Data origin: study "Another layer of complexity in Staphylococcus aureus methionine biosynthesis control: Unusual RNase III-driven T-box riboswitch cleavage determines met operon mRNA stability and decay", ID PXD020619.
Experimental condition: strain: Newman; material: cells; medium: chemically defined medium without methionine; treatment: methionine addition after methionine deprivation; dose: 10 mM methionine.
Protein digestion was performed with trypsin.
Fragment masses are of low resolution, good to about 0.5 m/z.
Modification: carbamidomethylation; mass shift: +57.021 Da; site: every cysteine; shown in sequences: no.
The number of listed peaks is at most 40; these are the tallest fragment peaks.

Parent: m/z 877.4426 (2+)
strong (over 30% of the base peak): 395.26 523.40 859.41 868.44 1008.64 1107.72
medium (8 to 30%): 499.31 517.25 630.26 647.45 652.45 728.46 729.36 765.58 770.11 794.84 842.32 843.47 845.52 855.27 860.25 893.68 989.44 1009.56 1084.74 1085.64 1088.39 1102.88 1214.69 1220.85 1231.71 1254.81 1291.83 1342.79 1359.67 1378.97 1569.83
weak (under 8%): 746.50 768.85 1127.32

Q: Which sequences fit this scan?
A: QSCSAIVDQLEQPIR[Label:13C(6)15N(4)] (confident, 99%)

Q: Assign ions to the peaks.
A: [(395.26, "y3"), (517.25, "b5-NH3"), (523.40, "y4"), (630.26, "b6-NH3"), (647.45, "b6"), (652.45, "y5"), (728.46, "b7-H2O"), (729.36, "b7-NH3"), (746.50, "b7"), (765.58, "y6"), (770.11, "y13++"), (868.44, "precursor-H2O++"), (893.68, "y7"), (989.44, "b9"), (1008.64, "y8"), (1009.56, "y8 isotope"), (1085.64, "b10-NH3"), (1107.72, "y9"), (1214.69, "b11-NH3"), (1220.85, "y10"), (1231.71, "b11"), (1291.83, "y11"), (1342.79, "b12-NH3"), (1359.67, "b12"), (1378.97, "y12"), (1569.83, "b14")]

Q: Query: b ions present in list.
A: b6, b7, b9, b11, b12 and b14.

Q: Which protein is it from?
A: succinate dehydrogenase (sdhB, A0A0H3KFW0), residues 98 to 112.

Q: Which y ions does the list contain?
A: y3, y4, y5, y6, y7, y8, y9, y10, y11, y12 and y13.

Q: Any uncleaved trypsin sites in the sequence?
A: Count: 0.